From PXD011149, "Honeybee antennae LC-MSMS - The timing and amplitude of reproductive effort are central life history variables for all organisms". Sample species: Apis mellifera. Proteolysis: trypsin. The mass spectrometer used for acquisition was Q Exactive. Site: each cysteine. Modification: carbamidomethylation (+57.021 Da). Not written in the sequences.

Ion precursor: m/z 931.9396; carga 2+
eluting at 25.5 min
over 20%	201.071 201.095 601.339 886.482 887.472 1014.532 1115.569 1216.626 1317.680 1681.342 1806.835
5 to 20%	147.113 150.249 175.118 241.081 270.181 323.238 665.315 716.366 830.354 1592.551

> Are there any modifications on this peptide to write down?
No, there is none to report.

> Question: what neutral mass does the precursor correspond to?
Result 1861.865 Da; calc: (m/z − 1.00728) × 2.

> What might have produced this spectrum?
{"GTEEETTTQGLDNLQAR": "confident"}

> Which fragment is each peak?
| m/z | ion |
|---|---|
| 175.118 | y1+ |
| 601.339 | y5+ |
| 716.366 | y6+ |
| 886.482 | y8+ |
| 1014.532 | y9+ |
| 1115.569 | y10+ |
| 1216.626 | y11+ |
| 1317.680 | y12+ |